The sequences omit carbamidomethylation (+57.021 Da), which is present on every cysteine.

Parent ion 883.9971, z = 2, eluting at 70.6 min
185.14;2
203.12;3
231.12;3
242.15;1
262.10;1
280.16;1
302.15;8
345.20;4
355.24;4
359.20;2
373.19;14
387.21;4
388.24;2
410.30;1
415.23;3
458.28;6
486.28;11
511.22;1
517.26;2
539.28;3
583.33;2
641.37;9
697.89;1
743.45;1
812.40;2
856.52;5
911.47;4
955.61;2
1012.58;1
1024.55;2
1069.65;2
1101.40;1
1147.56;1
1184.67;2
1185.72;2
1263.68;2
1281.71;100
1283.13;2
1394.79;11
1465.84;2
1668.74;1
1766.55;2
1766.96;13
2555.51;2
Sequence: MVAALPDGGVLLLENVR 99%
Modified residues: none; Explained intensity: 78%; Bonds covered: 10 of 16; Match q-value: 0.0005
What each peak is: 203.12 [a2], 231.12 [b2], 242.15 [VAA internal], 302.15 [b3], 345.20 [a4], 373.19 [b4], 388.24 [y3], 486.28 [b5], 539.28 [PDGGVL internal], 583.33 [b6], 641.37 [y12^2+], 743.45 [y6], 812.40 [b9], 856.52 [y7], 911.47 [b10], 955.61 [y8], 1024.55 [b11], 1069.65 [y10], 1184.67 [y11], 1263.68 [y12-H2O], 1281.71 [y12], 1394.79 [y13], 1465.84 [y14]

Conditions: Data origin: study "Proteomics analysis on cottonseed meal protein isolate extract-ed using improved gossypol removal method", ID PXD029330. Species sampled: Gossypium hirsutum. Recorded for this sample: material: cottonseed meal protein isolate; treatment: gossypol removal (phosphoric acid in ethanol). The digestion used trypsin. Instrument: TripleTOF 6600.